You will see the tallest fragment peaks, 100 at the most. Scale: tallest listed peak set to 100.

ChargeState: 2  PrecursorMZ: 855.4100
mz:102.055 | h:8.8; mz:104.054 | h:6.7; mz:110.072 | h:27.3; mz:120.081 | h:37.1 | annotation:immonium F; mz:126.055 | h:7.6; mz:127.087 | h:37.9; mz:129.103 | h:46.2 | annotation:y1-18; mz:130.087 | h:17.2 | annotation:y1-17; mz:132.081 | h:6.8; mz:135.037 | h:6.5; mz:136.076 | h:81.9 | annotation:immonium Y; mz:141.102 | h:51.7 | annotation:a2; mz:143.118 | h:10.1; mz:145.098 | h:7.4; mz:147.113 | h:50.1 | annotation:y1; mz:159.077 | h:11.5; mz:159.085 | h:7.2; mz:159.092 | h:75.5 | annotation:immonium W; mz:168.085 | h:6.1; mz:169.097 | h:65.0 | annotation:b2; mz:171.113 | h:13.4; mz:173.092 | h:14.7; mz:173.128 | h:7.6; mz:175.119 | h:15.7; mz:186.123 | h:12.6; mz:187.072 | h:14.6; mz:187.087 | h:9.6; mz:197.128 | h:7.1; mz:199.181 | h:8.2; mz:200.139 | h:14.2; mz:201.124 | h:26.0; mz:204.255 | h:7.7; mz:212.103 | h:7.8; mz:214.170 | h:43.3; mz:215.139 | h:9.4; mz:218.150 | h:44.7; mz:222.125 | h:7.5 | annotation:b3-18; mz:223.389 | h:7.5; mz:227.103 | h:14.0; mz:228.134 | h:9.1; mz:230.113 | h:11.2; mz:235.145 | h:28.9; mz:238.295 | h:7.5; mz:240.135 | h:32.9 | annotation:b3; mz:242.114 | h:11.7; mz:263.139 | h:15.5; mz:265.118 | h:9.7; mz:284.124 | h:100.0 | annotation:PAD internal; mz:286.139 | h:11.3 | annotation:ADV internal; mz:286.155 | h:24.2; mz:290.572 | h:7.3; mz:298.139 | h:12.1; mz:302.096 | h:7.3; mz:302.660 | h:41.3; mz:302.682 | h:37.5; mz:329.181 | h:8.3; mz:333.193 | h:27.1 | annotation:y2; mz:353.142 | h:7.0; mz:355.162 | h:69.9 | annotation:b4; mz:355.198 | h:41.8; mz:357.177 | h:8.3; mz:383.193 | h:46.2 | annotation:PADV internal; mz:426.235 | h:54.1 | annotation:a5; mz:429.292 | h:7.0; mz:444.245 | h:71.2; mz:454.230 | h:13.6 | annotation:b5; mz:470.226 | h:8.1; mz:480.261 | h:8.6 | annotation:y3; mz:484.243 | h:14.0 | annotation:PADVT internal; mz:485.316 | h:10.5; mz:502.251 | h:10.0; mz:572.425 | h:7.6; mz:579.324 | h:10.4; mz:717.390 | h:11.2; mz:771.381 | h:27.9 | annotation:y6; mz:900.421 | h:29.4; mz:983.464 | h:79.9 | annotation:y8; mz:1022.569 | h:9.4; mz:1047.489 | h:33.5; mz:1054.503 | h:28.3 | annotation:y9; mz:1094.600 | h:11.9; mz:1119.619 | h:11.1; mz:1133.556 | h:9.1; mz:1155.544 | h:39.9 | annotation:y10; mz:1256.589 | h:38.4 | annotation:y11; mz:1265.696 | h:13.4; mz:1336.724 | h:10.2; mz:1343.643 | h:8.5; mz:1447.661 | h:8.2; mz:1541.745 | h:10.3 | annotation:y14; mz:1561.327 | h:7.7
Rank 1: APADVTTAPDYGAFWK
Confidence: 90%
Monoisotopic mass: 1708.8097 Da
Matched intensity: 51%
Observed mass: 1708.805 Da
Stretches of unproven order: A1-P2, P9-D10, Y11-A13

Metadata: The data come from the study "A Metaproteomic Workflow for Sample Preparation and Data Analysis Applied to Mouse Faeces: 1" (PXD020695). Sample details: organism: mouse gut metagenome; material: faeces. Digest: trypsin. These are HCD spectra acquired on Q Exactive HF.